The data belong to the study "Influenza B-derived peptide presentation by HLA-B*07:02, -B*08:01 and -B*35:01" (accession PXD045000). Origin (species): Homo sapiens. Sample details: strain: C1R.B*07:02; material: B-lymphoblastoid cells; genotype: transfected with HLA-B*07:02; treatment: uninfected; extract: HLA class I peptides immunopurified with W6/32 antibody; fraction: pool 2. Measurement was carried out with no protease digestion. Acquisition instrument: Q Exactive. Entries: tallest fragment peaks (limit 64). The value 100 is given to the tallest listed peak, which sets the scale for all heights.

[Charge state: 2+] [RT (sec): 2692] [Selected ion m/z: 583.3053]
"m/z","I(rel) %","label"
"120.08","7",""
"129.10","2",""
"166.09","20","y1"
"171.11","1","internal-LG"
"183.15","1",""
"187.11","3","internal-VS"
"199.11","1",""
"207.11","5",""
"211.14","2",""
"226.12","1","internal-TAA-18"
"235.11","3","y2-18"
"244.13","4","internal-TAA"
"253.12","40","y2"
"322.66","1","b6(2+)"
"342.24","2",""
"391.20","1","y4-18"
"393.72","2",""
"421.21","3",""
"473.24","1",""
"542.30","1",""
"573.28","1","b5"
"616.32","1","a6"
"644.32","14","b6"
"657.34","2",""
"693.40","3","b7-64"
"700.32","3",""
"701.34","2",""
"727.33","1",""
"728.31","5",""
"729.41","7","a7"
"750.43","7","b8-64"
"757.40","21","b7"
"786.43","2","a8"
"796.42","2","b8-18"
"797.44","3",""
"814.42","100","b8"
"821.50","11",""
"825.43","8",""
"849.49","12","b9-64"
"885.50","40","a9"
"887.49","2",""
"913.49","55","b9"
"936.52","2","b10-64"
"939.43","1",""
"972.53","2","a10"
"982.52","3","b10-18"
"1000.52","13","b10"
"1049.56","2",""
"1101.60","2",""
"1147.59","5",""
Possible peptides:
1. M[+15.9949]PRTAALGVSF | 99%
Elemental formula: C51H84N14O15S; Theoretical neutral mass: 1164.5961 Da; Precursor mass error: -0.1 ppm; Cleavages seen: 6 of 10; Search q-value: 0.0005; Species: Homo sapiens; Order not shown by the fragments: M1-A5